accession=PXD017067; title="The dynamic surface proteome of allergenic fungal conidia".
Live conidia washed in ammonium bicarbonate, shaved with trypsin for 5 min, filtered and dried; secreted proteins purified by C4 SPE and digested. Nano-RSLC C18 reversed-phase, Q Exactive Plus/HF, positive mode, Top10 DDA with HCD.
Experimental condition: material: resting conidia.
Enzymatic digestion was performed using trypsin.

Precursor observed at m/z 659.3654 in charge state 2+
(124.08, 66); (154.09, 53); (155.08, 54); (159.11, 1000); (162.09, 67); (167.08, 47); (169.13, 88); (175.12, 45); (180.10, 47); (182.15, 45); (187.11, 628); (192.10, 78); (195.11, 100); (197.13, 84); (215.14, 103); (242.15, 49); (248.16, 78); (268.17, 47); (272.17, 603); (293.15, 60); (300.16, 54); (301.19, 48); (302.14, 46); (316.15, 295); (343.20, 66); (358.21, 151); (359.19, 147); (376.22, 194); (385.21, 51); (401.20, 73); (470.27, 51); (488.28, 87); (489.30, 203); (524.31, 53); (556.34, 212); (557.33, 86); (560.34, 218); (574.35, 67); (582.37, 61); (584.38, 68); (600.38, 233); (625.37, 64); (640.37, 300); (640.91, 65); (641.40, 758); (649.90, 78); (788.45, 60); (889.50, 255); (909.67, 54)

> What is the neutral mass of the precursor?
1316.716 Da; that is (m/z − 1.00728) times 2.

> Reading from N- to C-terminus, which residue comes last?
K, that is, lysine.

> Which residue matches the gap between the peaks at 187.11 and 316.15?
Observed 129.04, residue mass 129.04, matched to glutamate (E).

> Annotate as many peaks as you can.
248.16 [y2], 376.22 [y3], 489.30 [y4], 560.34 [y5], 788.45 [y7], 889.50 [y8], 187.11 [b2], 316.15 [b3], 358.21 [y3-H2O], 359.19 [y3-NH3], 159.11 [a2], 197.13 [internal-IT-H2O], 215.14 [internal-IT], 300.16 [internal-DLA], 343.20 [internal-IQT], 401.20 [internal-TDLA]

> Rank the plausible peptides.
{"SVEITDLAIQTK": "confident, 99%"}

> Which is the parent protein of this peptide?
Exo-beta-1,3-glucanase Exg0 (AFUA_1G14450, E9R226, Aspergillus fumigatus), residues 670 to 681.

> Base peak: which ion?
Identity of m/z 159.11: a2 - the first 2 residues (SV), charge 1+, minus CO.

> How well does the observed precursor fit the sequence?
Using the theoretical m/z of 659.3666, one obtains an error of -1.9 ppm.

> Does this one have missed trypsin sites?
Missed cleavages: none.